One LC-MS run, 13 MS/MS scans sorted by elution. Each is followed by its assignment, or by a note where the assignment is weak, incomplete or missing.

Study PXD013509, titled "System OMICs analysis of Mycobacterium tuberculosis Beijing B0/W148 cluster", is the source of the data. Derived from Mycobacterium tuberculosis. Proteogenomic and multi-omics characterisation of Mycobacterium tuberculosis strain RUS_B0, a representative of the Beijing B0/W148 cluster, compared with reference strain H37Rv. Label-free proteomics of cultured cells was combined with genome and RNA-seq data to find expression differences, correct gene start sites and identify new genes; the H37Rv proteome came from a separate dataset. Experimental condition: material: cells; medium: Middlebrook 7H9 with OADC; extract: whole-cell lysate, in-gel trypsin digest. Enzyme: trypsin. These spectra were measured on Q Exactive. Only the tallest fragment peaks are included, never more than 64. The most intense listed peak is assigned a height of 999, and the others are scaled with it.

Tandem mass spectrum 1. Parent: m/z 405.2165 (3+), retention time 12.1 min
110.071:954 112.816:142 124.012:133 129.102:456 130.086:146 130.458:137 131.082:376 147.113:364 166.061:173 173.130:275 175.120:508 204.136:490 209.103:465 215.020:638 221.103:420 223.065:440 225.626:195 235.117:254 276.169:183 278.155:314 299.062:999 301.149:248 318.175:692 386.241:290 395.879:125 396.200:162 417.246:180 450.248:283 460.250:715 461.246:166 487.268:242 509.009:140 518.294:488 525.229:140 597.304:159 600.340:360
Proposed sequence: not identified

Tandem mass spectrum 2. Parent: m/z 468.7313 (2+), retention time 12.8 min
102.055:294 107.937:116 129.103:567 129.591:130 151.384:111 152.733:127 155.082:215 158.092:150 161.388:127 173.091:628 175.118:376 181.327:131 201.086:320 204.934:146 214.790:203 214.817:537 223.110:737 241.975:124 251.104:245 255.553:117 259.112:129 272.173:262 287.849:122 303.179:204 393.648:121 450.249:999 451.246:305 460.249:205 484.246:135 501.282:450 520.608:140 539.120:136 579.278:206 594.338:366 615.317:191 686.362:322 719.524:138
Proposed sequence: SYANPGTAR 70%
Peaks accounted for: a2 at 223.110, y5 at 501.282, y1 at 175.118, y7 at 686.362, b2 at 251.104, y6 at 615.317, y1-17 at 158.092, y5-17 at 484.246

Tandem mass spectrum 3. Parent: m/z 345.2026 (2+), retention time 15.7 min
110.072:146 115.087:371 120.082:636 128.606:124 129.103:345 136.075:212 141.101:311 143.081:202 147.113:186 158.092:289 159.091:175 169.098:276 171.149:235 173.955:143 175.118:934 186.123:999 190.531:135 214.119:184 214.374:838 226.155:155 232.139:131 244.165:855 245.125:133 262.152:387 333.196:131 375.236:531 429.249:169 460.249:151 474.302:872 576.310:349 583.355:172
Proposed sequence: unknown

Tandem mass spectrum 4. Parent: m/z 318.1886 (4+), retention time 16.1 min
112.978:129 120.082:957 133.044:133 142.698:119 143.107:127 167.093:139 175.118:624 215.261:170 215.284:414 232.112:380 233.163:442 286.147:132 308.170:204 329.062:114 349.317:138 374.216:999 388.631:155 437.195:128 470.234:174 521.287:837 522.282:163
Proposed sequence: unknown

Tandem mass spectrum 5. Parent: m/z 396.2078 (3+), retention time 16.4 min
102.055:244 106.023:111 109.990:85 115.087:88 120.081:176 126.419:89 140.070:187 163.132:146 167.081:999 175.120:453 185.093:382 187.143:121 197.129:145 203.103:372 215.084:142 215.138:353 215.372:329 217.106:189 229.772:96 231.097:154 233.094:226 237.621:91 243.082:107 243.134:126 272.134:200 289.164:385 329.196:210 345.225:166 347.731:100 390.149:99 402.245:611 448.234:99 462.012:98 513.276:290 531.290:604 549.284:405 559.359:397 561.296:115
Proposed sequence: unknown

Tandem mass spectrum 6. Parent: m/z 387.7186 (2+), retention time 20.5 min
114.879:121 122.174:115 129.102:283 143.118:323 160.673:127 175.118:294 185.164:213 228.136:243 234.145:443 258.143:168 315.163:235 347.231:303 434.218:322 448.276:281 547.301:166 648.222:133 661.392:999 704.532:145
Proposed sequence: AGVIGMAR 75%
Peaks accounted for: y4 at 434.218, y1 at 175.118, b3 at 228.136, y5 at 547.301

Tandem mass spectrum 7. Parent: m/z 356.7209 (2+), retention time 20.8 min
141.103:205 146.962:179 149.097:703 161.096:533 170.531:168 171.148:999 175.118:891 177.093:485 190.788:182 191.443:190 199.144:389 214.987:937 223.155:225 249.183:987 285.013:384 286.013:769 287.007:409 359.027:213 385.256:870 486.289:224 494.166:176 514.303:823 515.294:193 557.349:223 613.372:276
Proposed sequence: no confident match

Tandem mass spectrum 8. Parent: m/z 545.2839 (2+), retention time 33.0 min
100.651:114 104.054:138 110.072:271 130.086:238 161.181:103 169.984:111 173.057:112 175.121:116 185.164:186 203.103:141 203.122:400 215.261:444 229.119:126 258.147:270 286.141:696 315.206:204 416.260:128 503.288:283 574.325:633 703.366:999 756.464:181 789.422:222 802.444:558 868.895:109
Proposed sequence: unidentified

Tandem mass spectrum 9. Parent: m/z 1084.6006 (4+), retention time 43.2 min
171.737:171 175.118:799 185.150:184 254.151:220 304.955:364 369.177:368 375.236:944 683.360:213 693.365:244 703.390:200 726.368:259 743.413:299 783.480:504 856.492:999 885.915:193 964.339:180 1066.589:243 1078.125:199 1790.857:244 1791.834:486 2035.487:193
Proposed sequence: no confident match

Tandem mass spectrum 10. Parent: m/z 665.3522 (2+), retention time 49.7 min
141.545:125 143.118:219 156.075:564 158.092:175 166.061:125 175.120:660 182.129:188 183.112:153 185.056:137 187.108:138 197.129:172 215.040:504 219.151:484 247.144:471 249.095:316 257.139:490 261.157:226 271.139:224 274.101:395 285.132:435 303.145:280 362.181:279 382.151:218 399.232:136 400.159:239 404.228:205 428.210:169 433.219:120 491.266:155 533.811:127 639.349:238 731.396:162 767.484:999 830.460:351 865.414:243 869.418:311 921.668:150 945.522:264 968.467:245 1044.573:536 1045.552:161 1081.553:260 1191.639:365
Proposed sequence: no reliable match

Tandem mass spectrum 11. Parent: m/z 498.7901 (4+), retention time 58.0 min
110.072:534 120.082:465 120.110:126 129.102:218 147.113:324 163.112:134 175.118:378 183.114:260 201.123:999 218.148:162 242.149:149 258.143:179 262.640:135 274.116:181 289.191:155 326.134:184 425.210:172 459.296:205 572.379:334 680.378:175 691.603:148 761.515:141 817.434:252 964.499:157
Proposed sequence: unassigned

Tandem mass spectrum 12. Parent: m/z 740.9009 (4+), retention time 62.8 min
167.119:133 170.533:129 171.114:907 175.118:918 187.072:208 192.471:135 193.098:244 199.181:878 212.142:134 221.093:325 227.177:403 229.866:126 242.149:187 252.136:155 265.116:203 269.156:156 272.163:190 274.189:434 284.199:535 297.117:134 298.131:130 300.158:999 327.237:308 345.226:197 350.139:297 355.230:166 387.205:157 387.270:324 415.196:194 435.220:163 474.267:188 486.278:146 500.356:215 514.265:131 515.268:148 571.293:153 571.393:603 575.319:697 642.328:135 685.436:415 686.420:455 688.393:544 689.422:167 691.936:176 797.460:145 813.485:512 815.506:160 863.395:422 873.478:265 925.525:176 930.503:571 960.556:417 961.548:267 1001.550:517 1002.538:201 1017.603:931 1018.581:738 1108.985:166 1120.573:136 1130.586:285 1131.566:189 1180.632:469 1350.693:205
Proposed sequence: not identified
Seems to contain ions of: LIGAPPGYVGYEAGGQLTEAVR [z=3] - y1 at 175.118, b2 at 227.177, y2 at 274.189, b3 at 284.199, y3 at 345.226, y4 at 474.267, y8 at 873.478, y9 at 930.503, y11 at 1130.586

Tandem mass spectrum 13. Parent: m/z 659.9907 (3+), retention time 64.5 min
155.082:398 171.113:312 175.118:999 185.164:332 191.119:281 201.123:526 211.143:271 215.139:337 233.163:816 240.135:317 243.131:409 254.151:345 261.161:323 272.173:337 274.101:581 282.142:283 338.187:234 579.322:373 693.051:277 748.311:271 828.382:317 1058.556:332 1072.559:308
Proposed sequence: not identified